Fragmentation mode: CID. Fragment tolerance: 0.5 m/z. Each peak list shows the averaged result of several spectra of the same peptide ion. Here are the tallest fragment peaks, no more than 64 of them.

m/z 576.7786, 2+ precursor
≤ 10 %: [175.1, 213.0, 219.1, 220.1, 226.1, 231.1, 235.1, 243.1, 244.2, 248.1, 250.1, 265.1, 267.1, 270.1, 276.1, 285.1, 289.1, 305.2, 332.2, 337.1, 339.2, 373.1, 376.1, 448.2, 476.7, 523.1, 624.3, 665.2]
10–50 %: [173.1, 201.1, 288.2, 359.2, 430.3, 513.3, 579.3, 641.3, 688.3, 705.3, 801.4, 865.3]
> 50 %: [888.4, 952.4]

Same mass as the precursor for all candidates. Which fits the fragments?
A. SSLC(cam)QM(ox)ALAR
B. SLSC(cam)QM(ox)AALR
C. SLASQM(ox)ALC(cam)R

B

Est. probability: 99%
Peak labels: a(2) at 173.1, y(1) at 175.1, b(2) at 201.1, b(3) or y(2) at 288.2, y(3) at 359.2, y(4) at 430.3, b(4) at 448.2, y(8)++ at 476.7, y(6)-NH3 at 688.3, y(6) at 705.3, b(8) or y(7) at 865.3, y(8) at 952.4